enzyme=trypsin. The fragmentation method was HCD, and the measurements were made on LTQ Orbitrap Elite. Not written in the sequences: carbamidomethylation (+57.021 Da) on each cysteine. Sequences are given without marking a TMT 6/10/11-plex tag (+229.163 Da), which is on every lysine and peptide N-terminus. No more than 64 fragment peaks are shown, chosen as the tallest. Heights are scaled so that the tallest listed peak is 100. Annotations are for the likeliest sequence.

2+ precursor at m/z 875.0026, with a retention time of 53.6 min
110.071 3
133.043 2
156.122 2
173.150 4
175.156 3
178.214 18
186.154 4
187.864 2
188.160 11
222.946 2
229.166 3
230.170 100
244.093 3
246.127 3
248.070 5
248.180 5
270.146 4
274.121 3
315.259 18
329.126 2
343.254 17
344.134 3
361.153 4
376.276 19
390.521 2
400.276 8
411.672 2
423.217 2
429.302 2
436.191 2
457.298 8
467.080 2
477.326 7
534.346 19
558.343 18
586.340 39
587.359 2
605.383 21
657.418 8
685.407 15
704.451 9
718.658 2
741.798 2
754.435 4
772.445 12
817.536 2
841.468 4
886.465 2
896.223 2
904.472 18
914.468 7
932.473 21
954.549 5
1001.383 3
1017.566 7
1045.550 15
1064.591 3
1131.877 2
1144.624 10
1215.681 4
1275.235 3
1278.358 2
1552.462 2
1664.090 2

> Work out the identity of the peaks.
  376.276 y1 +K
  477.326 y2 +T
  534.346 y3 +G
  605.383 y4 +A
  704.451 y5 +V
  817.536 y6 +L
  1064.591 y8 +SC
  343.254 b1 +L
  400.276 b2 +G
  457.298 b3 +G
  586.340 b4 +E
  685.407 b5 +V
  772.445 b6 +S
  932.473 b7 +C
  1045.550 b8 +L
  1144.624 b9 +V
  754.435 b6-H2O
  914.468 b7-H2O
  315.259 a1
  429.302 a3
  558.343 a4
  657.418 a5
  904.472 a7
  1017.566 a8
  244.093 GGE internal
  246.127 CL-CO internal
  248.070 SC internal
  274.121 CL internal
  361.153 SCL internal
  133.043 Imm-C(cam)
  230.170 tag ion

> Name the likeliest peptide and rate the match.
1. LGGEVSCLVAGTK (99%)

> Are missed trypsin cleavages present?
No missed sites.

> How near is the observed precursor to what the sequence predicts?
From the calculated m/z, 875.0027, an error of -0.1 ppm follows.